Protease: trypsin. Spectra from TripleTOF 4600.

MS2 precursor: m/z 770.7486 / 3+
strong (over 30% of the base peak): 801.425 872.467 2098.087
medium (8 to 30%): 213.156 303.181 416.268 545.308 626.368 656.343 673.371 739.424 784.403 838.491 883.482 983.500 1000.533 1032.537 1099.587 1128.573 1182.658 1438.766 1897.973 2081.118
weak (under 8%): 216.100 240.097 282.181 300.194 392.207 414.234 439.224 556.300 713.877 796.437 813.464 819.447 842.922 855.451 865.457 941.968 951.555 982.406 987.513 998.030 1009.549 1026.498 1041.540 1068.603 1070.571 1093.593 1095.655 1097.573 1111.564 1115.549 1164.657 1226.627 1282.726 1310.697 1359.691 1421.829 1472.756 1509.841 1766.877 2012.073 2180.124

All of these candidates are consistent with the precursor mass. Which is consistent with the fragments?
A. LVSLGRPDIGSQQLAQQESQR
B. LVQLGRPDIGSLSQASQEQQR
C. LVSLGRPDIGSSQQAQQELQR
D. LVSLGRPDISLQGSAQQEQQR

Candidate C.

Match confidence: high, 99%
Fragment ions:
213.16  b2
216.10  internal-SQ
282.18  b3-H2O
300.19  b3
303.18  y2
392.21  y6-H2O(2+)
416.27  y3
545.31  y4
656.34  y5-NH3
673.37  y5
784.40  y6-NH3
801.43  y6
819.45  b16(2+)
838.49  b8
842.92  y15(2+)
855.45  y7-NH3
872.47  y7
883.48  b17(2+)
951.56  b9
983.50  y8-NH3
1000.53  y8
1111.56  y9-NH3
1128.57  y9
1164.66  b12-H2O
1182.66  b12
1282.73  a13
1310.70  b13
1359.69  y12
1438.77  b14
1472.76  y13
1509.84  b15
1897.97  y17
2098.09  y19
2180.12  y20-NH3